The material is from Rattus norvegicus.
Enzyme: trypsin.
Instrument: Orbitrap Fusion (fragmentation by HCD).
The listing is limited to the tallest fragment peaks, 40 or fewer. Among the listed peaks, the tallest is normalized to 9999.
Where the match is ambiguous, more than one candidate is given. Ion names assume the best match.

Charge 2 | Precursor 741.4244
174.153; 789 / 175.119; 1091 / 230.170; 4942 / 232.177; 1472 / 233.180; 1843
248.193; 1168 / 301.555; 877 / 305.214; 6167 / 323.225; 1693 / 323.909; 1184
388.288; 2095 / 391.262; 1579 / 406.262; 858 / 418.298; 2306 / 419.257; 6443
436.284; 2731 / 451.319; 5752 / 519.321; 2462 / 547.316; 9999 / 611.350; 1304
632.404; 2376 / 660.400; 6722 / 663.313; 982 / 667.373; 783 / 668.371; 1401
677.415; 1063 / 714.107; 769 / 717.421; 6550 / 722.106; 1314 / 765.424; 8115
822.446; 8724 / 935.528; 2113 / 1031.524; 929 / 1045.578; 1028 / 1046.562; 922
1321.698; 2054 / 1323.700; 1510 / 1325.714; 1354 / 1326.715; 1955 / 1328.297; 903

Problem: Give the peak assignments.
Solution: 451.32 y_1+ +K(tmtpro); 611.35 y_2+ +C(cam); 668.37 y_3+ +G; 765.42 y_4+ +P; 822.45 y_5+ +G; 935.53 y_6+ +L; 419.26 b_1+ +(tmtpro)-N; 547.32 b_2+ +Q; 660.40 b_3+ +L; 717.42 b_4+ +G; 1031.52 b_7+ +PGC(cam); 1046.56 y_7-NH3+; 391.26 a_1+; 519.32 a_2+; 632.40 a_3+; 305.21 intact tag

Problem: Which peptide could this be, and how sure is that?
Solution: (tmtpro)-NQLGPGC(cam)K(tmtpro) (firm)

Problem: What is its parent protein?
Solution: Pleckstrin homology-like domain, family B, member 1 (Phldb1, A0ABK0LXJ5), residues 122 to 129.

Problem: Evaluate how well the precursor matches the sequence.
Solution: m/z (calc) = 741.4231; error = +1.7 ppm.